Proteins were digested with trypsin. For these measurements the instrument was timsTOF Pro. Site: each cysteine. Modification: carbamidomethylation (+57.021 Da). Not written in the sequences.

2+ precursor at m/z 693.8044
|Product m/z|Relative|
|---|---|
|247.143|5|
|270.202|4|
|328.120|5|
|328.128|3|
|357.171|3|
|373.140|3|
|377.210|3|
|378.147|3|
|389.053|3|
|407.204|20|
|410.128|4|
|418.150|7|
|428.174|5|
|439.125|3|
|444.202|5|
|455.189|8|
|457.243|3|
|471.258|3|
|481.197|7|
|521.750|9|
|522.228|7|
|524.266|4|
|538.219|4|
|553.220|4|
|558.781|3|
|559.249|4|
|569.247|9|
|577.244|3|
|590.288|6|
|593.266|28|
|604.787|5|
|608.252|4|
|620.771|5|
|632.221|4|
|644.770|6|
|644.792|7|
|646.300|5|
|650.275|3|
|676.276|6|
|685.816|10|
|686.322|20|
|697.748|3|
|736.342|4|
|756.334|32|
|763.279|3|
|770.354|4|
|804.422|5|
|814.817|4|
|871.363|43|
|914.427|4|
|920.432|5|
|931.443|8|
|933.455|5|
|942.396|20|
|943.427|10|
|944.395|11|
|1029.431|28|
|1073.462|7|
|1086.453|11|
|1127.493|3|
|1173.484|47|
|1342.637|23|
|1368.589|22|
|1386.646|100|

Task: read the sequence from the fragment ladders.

The neutral mass calculated from the precursor m/z 693.8044 and charge 2+ is 1385.594 Da.

y ions, from the C-terminus, starting at water plus a proton (19.018):
y? 407.204: +388.186 = unidentified residues
y? 522.228: +115.024 = D
y? 593.266: +71.038 = A
y? 756.334: +163.068 = Y
y? 871.363: +115.029 = D
y? 942.396: +71.033 = A
y? 1029.431: +87.035 = S
y? 1086.453: +57.022 = G
y? 1173.484: +87.031 = S
From the final y ion to the full peptide (MH+): 213.12 = a mass that would fit G + R, or N + V

That gives [213.12]SGSADYAD[388.186]; these steps do not settle the rest.

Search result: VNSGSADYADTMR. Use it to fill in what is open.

213.12 Da is VN, whose residues add up to 213.111.
388.186 Da is TMR, whose residues add up to 388.189.
The whole peptide comes to 1385.588 Da, against 1385.594 measured.

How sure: very strong, 99%
Identified fragments:
| m/z | ion |
|---|---|
| 407.204 | y3 +TMR |
| 522.228 | y4 +D |
| 593.266 | y5 +A |
| 756.334 | y6 +Y |
| 871.363 | y7 +D |
| 942.396 | y8 +A |
| 1029.431 | y9 +S |
| 1086.453 | y10 +G |
| 1173.484 | y11 +S |
| 428.174 | b5-NH3 |